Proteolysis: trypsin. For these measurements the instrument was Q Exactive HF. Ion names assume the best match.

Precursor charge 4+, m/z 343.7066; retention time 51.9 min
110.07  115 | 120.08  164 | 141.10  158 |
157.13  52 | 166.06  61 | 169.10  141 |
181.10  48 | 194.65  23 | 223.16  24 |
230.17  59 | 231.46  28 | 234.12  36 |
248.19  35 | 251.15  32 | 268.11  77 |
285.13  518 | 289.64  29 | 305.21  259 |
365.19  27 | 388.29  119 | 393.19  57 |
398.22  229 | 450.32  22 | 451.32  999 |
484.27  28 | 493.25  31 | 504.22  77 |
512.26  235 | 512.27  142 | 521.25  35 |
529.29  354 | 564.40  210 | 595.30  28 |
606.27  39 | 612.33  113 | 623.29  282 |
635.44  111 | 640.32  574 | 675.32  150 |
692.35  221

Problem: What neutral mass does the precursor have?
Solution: First m/z − 1.00728, then × 4: 1370.797 Da.

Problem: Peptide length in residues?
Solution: Length: 9 residues.

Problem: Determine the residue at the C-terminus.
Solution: Lysine (K).

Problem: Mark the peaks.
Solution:
451.32: y1 +K[+304.2071]
564.40: y2 +L
635.44: y3 +A
285.13: b2 +FH
398.22: b3 +I
512.26: b4 +N
640.32: b5 +Q
623.29: b5-NH3
484.27: a4
612.33: a5
141.10: int. PA-CO
169.10: int. PA
223.16: int. HI-CO
251.15: int. HI
365.19: int. HIN
493.25: int. HINQ
110.07: H immonium
120.08: F immonium
305.21: cleaved tag

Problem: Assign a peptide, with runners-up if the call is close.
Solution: FHINQPALK[+304.2071] (high, 99%)